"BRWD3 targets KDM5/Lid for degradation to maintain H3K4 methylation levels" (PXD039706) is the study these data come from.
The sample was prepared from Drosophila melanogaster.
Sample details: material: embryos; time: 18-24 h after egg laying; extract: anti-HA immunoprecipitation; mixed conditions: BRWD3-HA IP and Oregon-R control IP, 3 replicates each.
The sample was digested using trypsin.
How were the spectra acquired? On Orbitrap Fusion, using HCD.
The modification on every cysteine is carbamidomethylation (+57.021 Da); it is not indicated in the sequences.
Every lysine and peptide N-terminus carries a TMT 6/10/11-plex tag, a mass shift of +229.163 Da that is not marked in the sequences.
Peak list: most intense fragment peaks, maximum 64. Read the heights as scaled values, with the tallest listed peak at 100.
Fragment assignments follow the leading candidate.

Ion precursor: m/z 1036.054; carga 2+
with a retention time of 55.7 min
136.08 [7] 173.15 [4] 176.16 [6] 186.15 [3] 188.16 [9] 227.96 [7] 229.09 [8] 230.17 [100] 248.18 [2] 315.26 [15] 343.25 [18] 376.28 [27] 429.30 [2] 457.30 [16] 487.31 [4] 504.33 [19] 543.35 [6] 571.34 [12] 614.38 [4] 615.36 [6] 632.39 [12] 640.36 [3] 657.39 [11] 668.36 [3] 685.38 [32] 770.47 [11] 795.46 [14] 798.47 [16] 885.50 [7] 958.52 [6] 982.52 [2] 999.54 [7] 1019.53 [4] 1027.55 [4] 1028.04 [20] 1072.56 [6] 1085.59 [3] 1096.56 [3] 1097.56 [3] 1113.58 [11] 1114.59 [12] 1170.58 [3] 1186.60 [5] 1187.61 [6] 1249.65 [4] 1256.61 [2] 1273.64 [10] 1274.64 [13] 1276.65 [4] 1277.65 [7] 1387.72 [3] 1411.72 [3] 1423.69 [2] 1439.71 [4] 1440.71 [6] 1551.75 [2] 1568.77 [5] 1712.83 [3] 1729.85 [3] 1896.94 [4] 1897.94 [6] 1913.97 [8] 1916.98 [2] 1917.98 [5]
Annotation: 376.28 -> y1 +K | 504.33 -> y2 +Q | 632.39 -> y3 +Q | 795.46 -> y4 +Y | 958.52 -> y5 +Y | 1072.56 -> y6 +N | 1186.60 -> y7 +N | 1273.64 -> y8 +S | 343.25 -> b1 +L | 457.30 -> b2 +N | 571.34 -> b3 +N | 685.38 -> b4 +N | 798.47 -> b5 +I | 885.50 -> b6 +S | 999.54 -> b7 +N | 1113.58 -> b8 +N | 1276.65 -> b9 +Y | 1439.71 -> b10 +Y | 487.31 -> y2-NH3 | 614.38 -> y3-H2O | 615.36 -> y3-NH3 | 1256.61 -> y8-NH3 | 668.36 -> b4-NH3 | 1096.56 -> b8-NH3 | 315.26 -> a1 | 429.30 -> a2 | 543.35 -> a3 | 657.39 -> a4 | 770.47 -> a5 | 1085.59 -> a8 | 1411.72 -> a10 | 229.09 -> internal NN | 136.08 -> immonium Y | 230.17 -> tag ion | 1097.56 -> b8-NH3 M+1 | 1114.59 -> b8 M+1 | 1187.61 -> y7 M+1 | 1274.64 -> y8 M+1 | 1440.71 -> b10 M+1
Top candidate: LNNNISNNYYQQK
Posterior probability: 99%
PTMs: only the fixed ones; Formula: C85[13C]8H145N23[15N]2O28; Share of listed intensity explained: 78%; Cleavages seen: 12 of 12; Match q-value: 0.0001; Species: Drosophila melanogaster; Precursor neutral mass: 2070.093 Da; Order not fixed by the main ion series: none